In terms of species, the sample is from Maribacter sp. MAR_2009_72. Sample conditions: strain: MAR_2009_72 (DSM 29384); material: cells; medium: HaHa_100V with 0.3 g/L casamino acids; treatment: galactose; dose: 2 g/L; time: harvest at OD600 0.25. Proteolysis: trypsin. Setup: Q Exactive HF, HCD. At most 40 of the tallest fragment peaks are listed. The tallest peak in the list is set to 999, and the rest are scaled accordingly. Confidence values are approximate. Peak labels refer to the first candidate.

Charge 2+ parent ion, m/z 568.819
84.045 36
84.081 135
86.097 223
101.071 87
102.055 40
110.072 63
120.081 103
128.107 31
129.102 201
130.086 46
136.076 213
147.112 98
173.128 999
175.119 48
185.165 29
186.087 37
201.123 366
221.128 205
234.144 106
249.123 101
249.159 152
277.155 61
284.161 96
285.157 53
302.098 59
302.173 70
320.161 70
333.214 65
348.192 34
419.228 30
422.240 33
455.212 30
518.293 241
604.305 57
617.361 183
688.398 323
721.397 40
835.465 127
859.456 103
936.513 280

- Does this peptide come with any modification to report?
  No modification to report.

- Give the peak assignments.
  84.045: imm. Q-NH3, 84.081: imm. K-NH3, 101.071: imm. Q, 120.081: imm. F, 129.102: y1-H2O, 130.086: y1-NH3, 147.112: y1, 173.128: a2, 186.087: internal GQ, 201.123: b2, 221.128: internal TF-CO, 234.144: y2, 249.123: internal TF, 284.161: b3-H2O, 285.157: internal VGQ, 302.173: b3, 320.161: internal TFA, 333.214: y3, 348.192: internal VTF, 419.228: internal VTFA, 518.293: y5, 617.361: y6, 688.398: y7, 835.465: y8, 936.513: y9

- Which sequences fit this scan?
  1. TVTFAVGQVSK: 99%

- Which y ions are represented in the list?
  y1, y2, y3, y5, y6, y7, y8 and y9.